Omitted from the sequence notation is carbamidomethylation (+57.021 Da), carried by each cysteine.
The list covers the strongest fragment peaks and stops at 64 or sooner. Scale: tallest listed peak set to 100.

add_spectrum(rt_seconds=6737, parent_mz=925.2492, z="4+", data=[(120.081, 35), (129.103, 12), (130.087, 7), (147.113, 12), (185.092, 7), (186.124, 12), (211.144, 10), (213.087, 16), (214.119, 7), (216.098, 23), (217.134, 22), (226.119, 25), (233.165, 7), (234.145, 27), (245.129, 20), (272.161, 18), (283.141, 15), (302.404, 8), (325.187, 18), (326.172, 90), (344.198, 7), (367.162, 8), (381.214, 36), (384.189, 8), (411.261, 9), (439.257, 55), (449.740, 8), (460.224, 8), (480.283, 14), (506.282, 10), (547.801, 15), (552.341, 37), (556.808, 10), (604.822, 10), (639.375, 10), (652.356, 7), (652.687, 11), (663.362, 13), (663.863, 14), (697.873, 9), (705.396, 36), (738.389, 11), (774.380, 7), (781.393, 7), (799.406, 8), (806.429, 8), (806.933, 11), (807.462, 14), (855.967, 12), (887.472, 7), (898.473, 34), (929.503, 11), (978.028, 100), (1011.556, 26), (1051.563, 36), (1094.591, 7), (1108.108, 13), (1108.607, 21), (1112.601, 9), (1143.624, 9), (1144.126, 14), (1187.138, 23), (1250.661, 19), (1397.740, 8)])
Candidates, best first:
1) DPLILSCVLTNVSALFPFVTYRPEFLPQVFSK (prob. 98%)
Modifications: only the fixed ones
Theoretical neutral mass: 3696.9630 Da
Mass error: +1.3 ppm
Intensity explained: 84%
Cleavages seen: 23 of 31
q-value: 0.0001
Organism: Homo sapiens
Order not fixed by the main ion series: D1-P2, N11-V12, T20-P23, E24-L26, P27-Q28
Fragment matches: 147.113 (y1); 234.145 (y2); 381.214 (y3); 480.283 (y4); 705.396 (y6); 1094.591 (y9); 547.801 (y9^2); 806.429 (y13^2); 855.967 (y14^2); 929.503 (y15^2); 978.028 (y16^2); 652.356 (y16^3); 1051.563 (y17^2); 1108.108 (y18^2); 1143.624 (y19^2); 1187.138 (y20^2); 213.087 (b2); 326.172 (b3); 439.257 (b4); 552.341 (b5); 639.375 (b6); 799.406 (b7); 898.473 (b8); 1011.556 (b9); 1112.601 (b10); 129.103 (y1-H2O); 130.087 (y1-NH3); 344.198 (y6-H2O^2); 781.393 (b7-H2O); 185.092 (a2); 411.261 (a4); 186.124 (int NV-CO); 211.144 (int PL); 214.119 (int NV); 216.098 (int TN); 217.134 (int FP-CO); 226.119 (int PQ); 245.129 (int FP); 272.161 (int SAL); 325.187 (int PQV); 460.224 (int LSCV); 120.081 (F immonium); 652.687 (y16^3 isotope); 806.933 (y13^2 isotope); 1108.607 (y18^2 isotope); 1144.126 (y19^2 isotope)

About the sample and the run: Sample from Homo sapiens. Conditions of this sample: strain: U2OS; material: cells; treatment: MG132 (proteasome inhibitor); dose: 10 µM; time: 4 h; medium: DMEM with 10% fetal bovine serum; extract: diGly (K-ε-GG) antibody enrichment; fraction: pool P1. The digest was prepared with trypsin. How were the spectra acquired? On Q Exactive, using HCD.